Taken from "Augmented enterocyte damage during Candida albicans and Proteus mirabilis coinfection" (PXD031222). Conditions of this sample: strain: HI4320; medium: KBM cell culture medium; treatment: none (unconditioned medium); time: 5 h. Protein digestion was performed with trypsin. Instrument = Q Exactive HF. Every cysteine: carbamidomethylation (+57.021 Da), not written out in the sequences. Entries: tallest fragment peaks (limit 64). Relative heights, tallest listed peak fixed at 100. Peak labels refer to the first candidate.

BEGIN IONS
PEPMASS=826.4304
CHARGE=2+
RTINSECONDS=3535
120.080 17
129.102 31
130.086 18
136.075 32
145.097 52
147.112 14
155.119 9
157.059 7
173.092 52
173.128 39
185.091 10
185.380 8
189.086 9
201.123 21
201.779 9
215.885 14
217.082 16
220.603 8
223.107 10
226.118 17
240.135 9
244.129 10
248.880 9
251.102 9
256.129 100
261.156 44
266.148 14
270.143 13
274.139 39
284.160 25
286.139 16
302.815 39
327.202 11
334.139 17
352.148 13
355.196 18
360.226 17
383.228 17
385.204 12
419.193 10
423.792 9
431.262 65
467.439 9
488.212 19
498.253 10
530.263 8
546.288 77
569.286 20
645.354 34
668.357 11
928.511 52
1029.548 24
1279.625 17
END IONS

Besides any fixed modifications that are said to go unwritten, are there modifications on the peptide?
Yes, it bears deamidation on N12.

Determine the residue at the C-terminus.
It is lysine (K).

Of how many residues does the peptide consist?
16 residues long.

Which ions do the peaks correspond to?
129.102: y(1)-H2O | 130.086: y(1)-NH3 | 136.075: Y immonium | 145.097: a(2) | 147.112: y(1) | 173.092: b(2) | 173.128: internal TV-CO | 185.091: internal PS | 201.123: internal TV | 223.107: internal SY-CO | 244.129: y(2)-NH3 | 251.102: internal SY | 256.129: b(3)-H2O | 261.156: y(2) | 266.148: internal PSV-H2O | 274.139: b(3) | 284.160: internal PSV | 286.139: internal TPS | 334.139: internal SYT-H2O | 352.148: internal SYT | 355.196: b(4)-H2O | 360.226: y(3) | 383.228: internal PSVV | 431.262: y(4) | 498.253: internal PSVVN[Deamidated] | 546.288: y(5) | 645.354: y(6) | 928.511: y(9) | 1029.548: y(10)

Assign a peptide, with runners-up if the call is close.
TATVSYTPSVVN[Deamidated]AVNK (high, 99%)